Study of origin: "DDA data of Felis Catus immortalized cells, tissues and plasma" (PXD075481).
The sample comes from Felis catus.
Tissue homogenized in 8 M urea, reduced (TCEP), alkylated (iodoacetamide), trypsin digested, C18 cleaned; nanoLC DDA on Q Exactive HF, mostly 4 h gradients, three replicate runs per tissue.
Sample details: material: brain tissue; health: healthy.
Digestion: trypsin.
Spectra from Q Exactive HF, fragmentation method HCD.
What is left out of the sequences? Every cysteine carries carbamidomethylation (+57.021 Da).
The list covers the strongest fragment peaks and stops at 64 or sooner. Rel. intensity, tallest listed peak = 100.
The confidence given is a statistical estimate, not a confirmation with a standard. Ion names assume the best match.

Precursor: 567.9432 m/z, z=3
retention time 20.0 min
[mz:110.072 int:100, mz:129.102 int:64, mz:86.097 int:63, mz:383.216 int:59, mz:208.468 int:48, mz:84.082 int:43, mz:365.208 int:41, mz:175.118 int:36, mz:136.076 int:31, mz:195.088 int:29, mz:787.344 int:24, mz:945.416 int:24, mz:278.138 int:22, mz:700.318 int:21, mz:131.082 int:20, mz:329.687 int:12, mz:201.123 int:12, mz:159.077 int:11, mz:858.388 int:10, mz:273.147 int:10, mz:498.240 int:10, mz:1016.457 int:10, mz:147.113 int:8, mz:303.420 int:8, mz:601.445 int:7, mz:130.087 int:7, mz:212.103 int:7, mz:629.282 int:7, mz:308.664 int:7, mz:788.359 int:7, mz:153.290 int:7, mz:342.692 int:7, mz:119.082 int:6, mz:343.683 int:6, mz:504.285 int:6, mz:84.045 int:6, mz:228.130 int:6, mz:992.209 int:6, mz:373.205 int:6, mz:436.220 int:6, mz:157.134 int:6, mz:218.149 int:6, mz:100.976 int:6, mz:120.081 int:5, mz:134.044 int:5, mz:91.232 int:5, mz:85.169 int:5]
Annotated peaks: {"y(1) +R": 175.118, "y(3) +HA": 383.216, "y(4) +D": 498.240, "y(5) +M": 629.282, "y(6) +A": 700.318, "y(7) +S": 787.344, "y(8) +A": 858.388, "y(9) +S": 945.416, "y(10) +A": 1016.457, "b(2) +HG": 195.088, "b(6)++": 343.683, "b(5)-H2O++": 278.138, "AS-CO internal": 131.082, "AS internal": 159.077, "GSKY internal": 436.220, "immonium K-NH3": 84.082, "immonium L/I": 86.097, "immonium H": 110.072, "immonium Y": 136.076}
Candidates, best first:
1) HGSKYLASASAMDHAR (99%)
PTMs: none; Theoretical neutral mass: 1700.8053 Da; Intensity explained: 62%; Protein: Myelin basic protein (MBP, A0ABI7VTS4); Location: 305-320; Precursor neutral mass: 1700.808 Da; Order taken from the database: H1-G2, S3-L6, H14-A15